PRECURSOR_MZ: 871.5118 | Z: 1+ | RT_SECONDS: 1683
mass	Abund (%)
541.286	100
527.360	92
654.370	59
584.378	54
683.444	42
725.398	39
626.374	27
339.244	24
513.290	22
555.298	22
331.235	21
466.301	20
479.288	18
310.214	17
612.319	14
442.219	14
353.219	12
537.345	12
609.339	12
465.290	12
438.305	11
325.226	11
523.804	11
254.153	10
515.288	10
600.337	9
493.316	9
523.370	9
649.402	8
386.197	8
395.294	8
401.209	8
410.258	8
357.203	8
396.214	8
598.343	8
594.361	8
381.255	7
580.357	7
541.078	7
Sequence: GMVGPVIAK - 99%
Modified residues: none
Calculated mass: 870.4997 Da
Precursor error: +5.5 ppm
Share of listed intensity explained: 64%
Bond coverage: 7 of 8
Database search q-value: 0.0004
Taxon: Homo sapiens
Order not shown by the fragments: G1-M2
What each peak is: 331.24 y3; 527.36 y5; 584.38 y6; 683.44 y7; 442.22 b5; 541.29 b6; 654.37 b7; 725.40 b8; 513.29 a6; 626.37 a7; 254.15 int VGP; 310.21 int PVI; 353.22 int VGPV; 381.26 int PVIA

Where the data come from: The biological source of the sample is Homo sapiens. A protease was not used on the sample before the peptides were measured. Acquisition was done on timsTOF SCP.